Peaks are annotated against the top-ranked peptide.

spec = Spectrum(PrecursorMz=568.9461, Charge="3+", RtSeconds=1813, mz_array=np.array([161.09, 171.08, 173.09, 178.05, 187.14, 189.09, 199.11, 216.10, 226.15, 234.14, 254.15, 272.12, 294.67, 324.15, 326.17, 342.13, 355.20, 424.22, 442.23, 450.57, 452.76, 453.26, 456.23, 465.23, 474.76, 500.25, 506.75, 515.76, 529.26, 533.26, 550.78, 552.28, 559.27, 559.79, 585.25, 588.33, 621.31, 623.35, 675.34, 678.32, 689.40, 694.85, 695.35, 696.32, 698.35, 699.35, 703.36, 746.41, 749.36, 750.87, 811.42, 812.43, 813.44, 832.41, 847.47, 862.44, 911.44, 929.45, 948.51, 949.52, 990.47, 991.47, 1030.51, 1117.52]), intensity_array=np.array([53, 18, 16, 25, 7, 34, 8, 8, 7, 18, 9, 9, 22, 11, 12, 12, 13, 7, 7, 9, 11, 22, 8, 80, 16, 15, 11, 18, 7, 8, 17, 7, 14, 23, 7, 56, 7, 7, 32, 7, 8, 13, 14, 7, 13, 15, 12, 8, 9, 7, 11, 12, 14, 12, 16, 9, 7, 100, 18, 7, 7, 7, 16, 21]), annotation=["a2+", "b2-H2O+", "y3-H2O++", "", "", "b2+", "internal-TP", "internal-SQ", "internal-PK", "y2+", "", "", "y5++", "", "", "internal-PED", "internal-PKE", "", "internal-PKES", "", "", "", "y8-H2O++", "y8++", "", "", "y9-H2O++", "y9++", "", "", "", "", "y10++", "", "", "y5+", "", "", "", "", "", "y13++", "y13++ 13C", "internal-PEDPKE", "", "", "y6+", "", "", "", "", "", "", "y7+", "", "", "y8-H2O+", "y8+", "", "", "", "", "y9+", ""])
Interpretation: TSQGTLSTPEDPKESK
Confidence: confident
Other candidates: none close
Modifications: none | Formula: C70H117N19O30 | Calculated monoisotopic mass: 1703.8214 Da | Error: -2.9 ppm | Bonds covered: 9 of 15 | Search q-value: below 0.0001 | Order taken from the database: T1-S2, G4-L6, P12-E14, S15-K16

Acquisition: Sample source (organism): Cricetulus griseus. Proteins were digested with trypsin. MS2 spectra: HCD, acquired on Orbitrap Eclipse.